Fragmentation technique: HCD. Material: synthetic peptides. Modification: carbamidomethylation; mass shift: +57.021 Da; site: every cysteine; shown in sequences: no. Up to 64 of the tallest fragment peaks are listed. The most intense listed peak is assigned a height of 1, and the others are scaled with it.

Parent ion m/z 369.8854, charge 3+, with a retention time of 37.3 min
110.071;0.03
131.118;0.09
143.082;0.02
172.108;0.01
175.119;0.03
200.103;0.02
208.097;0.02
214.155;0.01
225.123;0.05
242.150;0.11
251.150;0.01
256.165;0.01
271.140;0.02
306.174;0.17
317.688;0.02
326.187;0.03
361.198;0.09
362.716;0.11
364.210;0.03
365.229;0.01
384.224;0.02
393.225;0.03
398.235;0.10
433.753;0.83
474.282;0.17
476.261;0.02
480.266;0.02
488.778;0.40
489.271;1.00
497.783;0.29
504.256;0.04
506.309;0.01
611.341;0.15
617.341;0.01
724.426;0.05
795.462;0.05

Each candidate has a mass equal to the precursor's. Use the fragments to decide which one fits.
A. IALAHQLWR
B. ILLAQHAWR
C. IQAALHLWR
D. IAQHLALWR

(C)

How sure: 99%
Fragment ions: 110.07 = H immonium, 143.08 = internal AA, 172.11 = internal QA-CO, 175.12 = y1, 200.10 = internal QA, 214.16 = a2, 225.12 = b2-NH3, 242.15 = b2, 251.15 = internal LH, 256.17 = internal AAL, 271.14 = internal QAA, 306.17 = y4^2, 317.69 = b6^2, 361.20 = y2, 362.72 = y5^2, 364.21 = precursor-NH3^3, 384.22 = b4, 393.23 = internal AALH, 398.24 = y6^2, 433.75 = y7^2, 474.28 = y3, 489.27 = y8-NH3^2, 497.78 = y8^2, 611.34 = y4, 617.34 = b6-NH3, 724.43 = y5, 795.46 = y6